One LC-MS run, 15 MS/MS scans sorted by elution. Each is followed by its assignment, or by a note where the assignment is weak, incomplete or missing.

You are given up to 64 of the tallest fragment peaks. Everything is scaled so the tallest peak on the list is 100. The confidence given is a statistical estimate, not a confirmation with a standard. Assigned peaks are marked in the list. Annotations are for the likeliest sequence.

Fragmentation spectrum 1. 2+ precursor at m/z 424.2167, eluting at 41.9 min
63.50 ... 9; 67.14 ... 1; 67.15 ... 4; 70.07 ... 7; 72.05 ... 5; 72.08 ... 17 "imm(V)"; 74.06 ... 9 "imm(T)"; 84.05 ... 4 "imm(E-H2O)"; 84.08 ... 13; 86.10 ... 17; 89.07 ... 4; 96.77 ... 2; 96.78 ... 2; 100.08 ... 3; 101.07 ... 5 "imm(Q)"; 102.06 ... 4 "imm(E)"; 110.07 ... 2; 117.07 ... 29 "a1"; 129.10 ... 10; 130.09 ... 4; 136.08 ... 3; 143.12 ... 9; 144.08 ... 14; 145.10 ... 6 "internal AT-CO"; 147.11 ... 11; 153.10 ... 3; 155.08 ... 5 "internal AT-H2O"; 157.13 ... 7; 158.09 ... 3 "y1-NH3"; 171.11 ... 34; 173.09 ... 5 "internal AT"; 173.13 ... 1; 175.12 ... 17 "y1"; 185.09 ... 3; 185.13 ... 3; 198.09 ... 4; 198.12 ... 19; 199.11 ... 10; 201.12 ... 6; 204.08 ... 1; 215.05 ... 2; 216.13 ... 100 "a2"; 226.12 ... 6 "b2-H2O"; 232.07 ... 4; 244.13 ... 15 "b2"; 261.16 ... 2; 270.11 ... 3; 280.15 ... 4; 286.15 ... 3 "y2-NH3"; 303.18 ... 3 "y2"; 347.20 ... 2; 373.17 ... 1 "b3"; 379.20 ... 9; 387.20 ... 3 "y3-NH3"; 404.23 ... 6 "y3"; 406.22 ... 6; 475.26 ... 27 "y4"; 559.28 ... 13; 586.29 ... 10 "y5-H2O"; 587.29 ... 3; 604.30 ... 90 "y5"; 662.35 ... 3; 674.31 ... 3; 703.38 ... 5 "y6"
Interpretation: (cam)-SVEATQR
Match probability: 0.80

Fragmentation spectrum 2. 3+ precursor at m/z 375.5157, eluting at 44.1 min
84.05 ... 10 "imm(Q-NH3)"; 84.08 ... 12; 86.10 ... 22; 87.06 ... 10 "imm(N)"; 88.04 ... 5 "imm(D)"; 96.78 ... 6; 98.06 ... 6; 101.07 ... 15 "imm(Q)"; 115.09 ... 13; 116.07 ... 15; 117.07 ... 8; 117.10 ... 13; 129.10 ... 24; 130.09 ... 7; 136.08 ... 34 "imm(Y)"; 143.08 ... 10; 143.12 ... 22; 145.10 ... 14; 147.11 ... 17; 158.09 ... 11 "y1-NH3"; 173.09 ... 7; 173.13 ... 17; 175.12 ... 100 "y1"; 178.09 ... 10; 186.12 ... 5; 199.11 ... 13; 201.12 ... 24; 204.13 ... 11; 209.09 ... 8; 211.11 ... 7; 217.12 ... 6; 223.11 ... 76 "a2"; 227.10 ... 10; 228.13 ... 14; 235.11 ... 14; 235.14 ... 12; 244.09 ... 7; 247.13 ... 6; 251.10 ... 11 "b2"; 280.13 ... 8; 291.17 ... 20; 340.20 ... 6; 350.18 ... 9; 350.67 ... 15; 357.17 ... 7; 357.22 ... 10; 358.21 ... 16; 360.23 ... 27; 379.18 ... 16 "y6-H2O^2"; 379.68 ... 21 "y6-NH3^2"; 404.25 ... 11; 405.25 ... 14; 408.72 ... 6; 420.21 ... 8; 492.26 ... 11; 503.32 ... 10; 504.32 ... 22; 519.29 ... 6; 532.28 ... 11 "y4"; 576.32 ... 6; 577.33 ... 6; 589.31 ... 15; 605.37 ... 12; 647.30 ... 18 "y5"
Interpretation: SYVQDGNK(cm)R
Match probability: 0.50

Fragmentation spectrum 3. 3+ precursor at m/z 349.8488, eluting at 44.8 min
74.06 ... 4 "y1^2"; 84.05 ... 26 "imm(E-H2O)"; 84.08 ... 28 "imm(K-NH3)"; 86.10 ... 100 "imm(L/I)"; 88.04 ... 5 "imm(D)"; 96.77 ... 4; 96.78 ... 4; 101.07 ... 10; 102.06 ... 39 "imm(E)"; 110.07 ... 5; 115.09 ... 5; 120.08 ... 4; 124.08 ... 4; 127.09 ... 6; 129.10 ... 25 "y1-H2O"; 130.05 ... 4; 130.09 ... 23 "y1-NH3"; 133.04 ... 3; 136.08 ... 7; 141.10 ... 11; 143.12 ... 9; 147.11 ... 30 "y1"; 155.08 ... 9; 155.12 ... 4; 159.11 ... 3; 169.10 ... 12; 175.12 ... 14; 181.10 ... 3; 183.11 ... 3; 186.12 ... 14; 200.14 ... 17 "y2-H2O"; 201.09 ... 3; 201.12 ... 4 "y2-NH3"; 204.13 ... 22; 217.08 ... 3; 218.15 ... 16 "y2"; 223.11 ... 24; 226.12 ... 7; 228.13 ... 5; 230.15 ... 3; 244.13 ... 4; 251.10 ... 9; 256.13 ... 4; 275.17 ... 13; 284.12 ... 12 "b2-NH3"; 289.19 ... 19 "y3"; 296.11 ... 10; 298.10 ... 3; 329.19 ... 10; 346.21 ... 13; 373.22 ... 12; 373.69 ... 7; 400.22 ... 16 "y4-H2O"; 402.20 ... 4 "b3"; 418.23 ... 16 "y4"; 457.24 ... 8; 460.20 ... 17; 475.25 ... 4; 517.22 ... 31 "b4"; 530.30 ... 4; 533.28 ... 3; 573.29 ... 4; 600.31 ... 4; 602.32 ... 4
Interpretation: (cam)-DKTDIEAAK
Match probability: 0.30
Also possible: DKTDIE(cam)AAK (prob. 0.20)
Positional isomers that this scan does not fully resolve.

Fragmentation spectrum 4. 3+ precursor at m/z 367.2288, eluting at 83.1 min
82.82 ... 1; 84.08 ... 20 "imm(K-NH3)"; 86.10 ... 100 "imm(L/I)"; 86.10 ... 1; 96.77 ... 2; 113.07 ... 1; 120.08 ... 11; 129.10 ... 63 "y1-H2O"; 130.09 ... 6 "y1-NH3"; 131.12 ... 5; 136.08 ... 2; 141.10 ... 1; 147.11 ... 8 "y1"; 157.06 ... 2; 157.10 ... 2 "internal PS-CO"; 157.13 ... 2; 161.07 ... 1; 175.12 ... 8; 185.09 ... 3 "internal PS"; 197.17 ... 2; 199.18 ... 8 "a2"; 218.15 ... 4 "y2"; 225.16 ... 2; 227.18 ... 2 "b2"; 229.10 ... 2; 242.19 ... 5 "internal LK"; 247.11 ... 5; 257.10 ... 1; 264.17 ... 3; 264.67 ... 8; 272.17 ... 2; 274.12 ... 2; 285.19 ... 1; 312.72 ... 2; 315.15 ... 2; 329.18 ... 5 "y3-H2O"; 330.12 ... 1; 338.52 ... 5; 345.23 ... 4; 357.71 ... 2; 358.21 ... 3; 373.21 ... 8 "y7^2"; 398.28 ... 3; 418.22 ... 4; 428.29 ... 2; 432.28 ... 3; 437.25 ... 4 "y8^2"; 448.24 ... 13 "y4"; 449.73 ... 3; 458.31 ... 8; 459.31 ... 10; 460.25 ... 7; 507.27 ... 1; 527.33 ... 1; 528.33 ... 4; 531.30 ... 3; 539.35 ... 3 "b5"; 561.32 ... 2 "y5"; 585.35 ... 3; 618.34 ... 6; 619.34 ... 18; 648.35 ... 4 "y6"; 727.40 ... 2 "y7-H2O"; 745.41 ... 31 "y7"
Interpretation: LLKPSITT(fo)AK
Match probability: 0.65
Also possible: LLKPSIT(fo)TAK (prob. 0.25)
Positional isomers that this scan does not fully resolve.

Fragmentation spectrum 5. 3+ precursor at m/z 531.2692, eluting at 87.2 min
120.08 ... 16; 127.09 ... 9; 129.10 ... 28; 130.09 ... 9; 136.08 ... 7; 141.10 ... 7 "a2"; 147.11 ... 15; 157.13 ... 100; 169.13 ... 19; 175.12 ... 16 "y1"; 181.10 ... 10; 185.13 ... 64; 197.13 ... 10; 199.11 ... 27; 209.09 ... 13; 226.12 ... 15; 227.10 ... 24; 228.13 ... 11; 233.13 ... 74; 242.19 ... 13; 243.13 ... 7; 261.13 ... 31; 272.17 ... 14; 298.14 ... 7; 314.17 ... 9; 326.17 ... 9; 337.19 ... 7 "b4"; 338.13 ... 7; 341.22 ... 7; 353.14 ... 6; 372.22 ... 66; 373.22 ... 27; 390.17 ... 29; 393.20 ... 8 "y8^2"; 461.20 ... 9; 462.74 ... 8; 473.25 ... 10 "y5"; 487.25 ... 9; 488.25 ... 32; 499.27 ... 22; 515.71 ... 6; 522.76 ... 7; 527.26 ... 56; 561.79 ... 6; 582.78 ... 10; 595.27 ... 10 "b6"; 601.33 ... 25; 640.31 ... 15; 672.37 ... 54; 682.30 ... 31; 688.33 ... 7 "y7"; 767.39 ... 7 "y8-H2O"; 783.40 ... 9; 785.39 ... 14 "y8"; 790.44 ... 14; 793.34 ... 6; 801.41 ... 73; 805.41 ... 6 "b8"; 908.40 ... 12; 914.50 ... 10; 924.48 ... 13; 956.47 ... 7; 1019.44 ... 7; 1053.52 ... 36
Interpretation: APAPEEPIPSQGPSGR with an M+2 precursor
Match probability: 0.75

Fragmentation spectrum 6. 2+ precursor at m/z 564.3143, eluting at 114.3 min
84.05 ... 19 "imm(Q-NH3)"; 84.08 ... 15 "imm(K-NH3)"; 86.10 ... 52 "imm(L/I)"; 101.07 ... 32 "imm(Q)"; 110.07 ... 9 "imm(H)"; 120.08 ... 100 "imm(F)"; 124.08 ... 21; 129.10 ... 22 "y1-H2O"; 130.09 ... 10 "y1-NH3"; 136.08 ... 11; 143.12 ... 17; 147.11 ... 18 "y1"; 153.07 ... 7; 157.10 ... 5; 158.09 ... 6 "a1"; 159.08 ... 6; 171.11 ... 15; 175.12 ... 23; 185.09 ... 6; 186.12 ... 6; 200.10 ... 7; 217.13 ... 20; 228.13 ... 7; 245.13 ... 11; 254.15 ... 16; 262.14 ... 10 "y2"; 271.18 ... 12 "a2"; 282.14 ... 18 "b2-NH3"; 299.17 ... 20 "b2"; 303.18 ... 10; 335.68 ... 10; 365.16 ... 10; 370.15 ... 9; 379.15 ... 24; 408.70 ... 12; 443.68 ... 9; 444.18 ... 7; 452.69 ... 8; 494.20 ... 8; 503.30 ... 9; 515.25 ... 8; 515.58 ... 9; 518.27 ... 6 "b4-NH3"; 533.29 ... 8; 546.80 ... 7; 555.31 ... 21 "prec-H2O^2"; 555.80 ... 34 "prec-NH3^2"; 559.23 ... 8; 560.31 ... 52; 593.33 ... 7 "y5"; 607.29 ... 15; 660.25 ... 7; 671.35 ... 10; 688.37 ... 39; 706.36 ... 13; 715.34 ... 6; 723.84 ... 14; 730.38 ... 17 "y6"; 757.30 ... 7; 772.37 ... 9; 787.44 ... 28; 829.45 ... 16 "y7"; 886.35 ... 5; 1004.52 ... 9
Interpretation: (cam)-QLVHALFDK
Match probability: 0.60

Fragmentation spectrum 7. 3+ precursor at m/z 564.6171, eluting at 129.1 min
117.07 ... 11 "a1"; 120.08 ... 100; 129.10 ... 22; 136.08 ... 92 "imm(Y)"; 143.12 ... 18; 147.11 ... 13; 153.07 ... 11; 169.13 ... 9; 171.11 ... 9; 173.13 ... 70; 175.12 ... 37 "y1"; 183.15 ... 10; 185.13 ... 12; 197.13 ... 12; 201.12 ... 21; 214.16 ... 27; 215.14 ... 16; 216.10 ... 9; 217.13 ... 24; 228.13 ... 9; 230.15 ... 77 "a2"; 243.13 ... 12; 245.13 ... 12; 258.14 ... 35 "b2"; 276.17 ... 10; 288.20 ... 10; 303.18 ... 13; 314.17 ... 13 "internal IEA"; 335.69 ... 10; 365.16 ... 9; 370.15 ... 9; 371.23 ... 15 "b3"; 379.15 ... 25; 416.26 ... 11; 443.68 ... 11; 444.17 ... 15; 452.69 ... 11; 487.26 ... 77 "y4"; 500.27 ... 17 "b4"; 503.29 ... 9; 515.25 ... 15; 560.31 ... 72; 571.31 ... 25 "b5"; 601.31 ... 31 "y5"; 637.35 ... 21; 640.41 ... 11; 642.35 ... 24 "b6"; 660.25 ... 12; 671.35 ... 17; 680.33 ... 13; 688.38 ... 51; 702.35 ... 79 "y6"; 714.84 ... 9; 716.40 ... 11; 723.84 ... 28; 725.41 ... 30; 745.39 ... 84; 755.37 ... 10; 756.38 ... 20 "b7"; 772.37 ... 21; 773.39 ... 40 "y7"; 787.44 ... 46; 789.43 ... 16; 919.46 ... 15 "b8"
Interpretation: (cam)-SIIEAANYATNPTNR
Match probability: 0.60

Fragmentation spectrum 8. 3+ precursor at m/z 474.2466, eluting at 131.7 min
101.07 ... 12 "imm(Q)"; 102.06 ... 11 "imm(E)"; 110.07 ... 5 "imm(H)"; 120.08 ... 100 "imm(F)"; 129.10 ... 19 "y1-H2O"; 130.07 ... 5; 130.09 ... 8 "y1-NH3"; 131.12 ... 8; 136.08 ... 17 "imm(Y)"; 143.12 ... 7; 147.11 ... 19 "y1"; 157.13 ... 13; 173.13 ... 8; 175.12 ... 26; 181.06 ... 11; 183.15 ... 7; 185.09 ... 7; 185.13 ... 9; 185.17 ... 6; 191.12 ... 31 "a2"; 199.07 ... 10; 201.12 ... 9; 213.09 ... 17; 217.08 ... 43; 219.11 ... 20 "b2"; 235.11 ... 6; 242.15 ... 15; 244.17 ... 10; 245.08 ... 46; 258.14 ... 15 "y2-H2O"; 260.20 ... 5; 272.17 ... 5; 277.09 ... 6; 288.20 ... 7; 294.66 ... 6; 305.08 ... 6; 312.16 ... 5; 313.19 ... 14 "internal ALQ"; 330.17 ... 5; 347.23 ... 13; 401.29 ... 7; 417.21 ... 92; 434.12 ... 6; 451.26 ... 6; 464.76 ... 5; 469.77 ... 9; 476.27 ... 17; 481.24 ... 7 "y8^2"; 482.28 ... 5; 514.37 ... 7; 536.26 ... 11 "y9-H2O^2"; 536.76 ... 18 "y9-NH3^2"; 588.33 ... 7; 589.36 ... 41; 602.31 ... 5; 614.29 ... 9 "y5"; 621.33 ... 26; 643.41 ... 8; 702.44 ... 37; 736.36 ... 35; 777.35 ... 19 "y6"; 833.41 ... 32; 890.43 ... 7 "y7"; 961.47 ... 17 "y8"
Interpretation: FALQALYGH(cam)SEK
Match probability: 0.70

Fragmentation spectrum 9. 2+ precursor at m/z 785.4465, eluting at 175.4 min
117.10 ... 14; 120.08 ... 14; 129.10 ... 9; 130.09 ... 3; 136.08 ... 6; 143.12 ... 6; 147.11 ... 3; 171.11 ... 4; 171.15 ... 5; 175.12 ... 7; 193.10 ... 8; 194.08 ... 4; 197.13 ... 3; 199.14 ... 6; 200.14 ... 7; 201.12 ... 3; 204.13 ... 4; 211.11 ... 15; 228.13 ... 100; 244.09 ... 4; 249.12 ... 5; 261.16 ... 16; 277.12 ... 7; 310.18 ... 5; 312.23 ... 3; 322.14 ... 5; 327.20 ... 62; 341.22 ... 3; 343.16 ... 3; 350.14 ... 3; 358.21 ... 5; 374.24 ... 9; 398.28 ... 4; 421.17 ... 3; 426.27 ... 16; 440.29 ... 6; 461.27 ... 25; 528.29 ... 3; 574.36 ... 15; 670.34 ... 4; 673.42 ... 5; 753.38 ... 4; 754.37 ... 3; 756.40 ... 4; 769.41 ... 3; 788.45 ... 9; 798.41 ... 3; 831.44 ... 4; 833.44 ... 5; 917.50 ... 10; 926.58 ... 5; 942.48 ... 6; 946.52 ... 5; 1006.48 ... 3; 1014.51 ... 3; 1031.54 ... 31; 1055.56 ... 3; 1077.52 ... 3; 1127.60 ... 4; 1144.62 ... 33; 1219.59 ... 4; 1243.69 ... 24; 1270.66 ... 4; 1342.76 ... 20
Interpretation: unknown

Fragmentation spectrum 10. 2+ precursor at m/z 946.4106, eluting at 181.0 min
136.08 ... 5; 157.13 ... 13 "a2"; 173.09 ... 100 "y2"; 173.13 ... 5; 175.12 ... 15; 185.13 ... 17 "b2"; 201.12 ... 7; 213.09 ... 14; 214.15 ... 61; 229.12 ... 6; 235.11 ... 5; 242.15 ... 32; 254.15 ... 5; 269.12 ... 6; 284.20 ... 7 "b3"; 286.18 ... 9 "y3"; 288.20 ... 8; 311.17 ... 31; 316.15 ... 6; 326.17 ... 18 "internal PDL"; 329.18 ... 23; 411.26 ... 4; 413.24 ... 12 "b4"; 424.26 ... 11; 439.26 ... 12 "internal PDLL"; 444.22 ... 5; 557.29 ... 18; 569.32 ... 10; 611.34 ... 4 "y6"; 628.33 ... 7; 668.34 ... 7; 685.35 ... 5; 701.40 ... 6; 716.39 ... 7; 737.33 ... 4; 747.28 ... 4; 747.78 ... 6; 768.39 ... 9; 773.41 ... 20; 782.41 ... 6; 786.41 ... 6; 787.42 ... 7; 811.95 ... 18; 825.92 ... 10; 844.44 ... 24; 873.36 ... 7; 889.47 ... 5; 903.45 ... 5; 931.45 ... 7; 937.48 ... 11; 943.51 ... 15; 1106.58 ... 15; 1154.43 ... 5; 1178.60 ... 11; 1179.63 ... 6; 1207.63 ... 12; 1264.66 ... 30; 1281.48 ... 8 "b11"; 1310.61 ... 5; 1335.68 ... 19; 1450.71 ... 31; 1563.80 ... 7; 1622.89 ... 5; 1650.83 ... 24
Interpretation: AIVELSDEQDQPDLLPG with an iron(III) ion in place of three protons (+52.911 Da); the site is not settled
Match probability: 0.40

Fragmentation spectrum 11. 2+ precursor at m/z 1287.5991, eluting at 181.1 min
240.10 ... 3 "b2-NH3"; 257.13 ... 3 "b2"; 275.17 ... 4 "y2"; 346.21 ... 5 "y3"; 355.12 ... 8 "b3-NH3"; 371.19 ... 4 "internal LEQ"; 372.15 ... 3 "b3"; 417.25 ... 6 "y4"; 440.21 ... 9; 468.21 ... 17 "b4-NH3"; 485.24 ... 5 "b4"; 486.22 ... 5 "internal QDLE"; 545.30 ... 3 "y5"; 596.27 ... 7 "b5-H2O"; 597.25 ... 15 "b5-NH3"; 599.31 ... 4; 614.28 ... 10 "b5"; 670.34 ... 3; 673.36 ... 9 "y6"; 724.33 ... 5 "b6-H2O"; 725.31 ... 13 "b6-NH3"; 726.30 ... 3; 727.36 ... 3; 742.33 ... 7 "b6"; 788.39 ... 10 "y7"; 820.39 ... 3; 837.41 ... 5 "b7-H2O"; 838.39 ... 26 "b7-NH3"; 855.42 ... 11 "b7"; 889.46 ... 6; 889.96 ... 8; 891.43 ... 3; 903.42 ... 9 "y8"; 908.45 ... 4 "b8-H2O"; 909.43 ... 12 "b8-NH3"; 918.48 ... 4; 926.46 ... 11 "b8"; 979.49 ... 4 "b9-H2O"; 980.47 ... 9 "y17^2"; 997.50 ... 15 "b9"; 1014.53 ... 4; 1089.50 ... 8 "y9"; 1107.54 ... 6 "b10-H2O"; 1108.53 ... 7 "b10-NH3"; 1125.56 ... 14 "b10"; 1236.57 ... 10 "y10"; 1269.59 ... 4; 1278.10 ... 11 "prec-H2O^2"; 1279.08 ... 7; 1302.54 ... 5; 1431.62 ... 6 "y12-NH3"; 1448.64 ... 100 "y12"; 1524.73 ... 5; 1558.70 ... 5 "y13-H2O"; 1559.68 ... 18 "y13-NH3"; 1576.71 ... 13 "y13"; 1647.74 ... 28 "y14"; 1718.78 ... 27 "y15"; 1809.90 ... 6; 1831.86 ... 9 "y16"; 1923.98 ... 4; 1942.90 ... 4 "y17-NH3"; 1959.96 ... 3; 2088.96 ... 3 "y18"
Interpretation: QQDLEQLAAQPDFWDDQQAAQK with an M+1 precursor
Match probability: 0.99

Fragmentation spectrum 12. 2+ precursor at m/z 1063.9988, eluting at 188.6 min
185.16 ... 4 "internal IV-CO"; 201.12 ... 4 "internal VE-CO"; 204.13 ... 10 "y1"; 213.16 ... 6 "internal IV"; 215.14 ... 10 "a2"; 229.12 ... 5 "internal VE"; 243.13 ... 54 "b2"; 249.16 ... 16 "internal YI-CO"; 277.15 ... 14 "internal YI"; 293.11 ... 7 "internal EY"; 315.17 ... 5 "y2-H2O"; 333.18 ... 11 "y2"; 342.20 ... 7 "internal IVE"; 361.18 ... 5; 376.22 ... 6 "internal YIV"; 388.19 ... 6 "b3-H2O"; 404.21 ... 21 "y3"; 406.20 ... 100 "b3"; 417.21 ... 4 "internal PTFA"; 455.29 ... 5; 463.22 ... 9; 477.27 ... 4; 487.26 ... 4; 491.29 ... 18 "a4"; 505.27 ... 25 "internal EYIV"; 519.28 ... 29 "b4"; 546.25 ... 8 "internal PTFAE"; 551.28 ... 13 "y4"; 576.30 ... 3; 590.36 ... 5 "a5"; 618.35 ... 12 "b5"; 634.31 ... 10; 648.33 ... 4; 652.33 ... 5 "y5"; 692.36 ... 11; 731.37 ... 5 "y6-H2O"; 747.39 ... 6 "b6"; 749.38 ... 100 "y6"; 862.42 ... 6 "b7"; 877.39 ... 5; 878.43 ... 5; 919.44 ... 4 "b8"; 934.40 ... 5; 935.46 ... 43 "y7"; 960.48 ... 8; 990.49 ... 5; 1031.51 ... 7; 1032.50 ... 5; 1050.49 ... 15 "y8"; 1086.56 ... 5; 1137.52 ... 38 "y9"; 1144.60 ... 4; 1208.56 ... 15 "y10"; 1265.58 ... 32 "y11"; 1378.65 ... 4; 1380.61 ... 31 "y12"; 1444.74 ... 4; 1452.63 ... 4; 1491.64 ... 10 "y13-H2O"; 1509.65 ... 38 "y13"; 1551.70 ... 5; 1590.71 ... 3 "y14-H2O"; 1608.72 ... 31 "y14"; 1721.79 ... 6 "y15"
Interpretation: IEYIVEDGASDWPTFAEK(cam)
Match probability: 0.45
Also possible: IEYIVEDGASDWPTFAE(cam)K (prob. 0.30)
Positional isomers that this scan does not fully resolve.

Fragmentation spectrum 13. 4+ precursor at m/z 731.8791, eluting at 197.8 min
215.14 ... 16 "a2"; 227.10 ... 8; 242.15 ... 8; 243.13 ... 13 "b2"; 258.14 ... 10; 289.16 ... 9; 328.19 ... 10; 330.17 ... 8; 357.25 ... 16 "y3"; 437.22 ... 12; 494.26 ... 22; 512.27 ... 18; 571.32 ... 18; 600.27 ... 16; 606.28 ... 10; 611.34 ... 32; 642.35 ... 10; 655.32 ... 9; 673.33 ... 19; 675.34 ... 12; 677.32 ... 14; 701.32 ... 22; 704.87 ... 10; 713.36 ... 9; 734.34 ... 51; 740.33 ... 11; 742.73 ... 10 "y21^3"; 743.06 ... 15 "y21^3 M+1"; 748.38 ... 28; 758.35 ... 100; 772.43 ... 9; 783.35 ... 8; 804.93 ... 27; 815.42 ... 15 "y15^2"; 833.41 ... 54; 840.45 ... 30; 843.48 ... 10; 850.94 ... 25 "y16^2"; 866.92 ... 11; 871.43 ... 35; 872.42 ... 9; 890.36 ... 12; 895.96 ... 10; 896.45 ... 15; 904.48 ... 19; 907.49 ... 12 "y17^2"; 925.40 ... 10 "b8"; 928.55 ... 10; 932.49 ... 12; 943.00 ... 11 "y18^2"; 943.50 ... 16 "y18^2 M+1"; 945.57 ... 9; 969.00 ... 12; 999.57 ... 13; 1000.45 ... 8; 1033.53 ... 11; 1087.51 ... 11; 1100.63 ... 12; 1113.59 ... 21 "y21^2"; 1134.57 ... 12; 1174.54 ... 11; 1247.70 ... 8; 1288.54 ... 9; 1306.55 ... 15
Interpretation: LENNPEPMLALAAALHHQGDNSEIPLK with an M+2 precursor
Match probability: 0.90

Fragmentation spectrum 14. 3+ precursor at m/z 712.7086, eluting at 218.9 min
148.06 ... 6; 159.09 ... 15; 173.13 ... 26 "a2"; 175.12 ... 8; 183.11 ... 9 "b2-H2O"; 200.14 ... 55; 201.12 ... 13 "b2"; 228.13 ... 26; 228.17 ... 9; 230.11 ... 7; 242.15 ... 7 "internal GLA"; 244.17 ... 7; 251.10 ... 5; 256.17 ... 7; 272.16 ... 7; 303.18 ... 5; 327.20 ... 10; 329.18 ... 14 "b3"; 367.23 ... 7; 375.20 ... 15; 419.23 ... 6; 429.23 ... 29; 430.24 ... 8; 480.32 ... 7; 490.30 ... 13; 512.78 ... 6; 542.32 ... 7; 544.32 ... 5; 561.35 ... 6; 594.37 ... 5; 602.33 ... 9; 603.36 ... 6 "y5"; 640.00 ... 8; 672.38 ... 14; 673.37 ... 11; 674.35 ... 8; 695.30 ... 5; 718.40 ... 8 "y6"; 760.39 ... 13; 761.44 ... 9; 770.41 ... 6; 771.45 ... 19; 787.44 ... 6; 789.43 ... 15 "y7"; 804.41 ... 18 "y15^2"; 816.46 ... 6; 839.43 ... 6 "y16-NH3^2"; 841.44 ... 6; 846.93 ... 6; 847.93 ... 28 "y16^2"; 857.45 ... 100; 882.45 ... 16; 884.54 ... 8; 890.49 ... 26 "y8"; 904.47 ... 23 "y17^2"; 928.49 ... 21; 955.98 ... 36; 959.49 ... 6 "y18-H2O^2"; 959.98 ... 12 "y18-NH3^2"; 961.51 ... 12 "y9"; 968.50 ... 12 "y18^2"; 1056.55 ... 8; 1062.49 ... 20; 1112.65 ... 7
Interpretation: SLQLSPDELGLATADLETLK + a sodium ion in place of a proton (+21.982 Da) (site open)
Match probability: 0.90

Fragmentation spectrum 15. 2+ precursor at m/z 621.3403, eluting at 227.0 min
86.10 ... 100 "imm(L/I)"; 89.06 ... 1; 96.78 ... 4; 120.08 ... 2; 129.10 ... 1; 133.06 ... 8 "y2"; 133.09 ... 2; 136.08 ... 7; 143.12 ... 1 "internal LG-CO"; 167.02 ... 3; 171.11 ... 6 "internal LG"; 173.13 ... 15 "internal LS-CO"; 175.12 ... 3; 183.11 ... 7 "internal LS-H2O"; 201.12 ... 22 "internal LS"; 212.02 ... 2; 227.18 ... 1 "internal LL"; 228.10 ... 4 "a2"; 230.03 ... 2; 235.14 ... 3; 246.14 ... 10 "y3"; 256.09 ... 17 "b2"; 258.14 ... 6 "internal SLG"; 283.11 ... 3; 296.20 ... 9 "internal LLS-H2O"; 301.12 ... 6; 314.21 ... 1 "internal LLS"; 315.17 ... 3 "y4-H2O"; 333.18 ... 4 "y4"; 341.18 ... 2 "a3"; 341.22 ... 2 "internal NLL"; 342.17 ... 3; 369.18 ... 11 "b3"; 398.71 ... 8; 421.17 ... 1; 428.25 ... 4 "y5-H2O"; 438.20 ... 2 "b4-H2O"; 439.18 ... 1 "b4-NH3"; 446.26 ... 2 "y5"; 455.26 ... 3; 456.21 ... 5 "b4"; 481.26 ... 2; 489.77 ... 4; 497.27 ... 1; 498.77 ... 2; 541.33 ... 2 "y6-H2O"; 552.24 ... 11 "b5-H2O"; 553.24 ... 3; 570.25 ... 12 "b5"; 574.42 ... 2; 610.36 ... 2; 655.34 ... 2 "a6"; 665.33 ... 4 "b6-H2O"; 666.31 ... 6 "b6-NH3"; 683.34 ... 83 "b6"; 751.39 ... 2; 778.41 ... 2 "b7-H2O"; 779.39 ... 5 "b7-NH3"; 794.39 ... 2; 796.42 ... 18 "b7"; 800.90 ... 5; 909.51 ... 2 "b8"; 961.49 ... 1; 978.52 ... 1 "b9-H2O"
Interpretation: (+26)-DNLSNLLLSLGG
Match probability: 0.45

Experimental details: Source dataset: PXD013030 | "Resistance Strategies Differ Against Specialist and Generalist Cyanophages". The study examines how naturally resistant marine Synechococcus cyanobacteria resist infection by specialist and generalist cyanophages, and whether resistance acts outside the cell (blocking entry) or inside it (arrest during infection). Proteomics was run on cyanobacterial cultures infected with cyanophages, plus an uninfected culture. Sample details: organism: Synechococcus; treatment: cyanophage infection. The protease here was trypsin. The mass spectrometer used was Q Exactive, with HCD as the fragmentation method.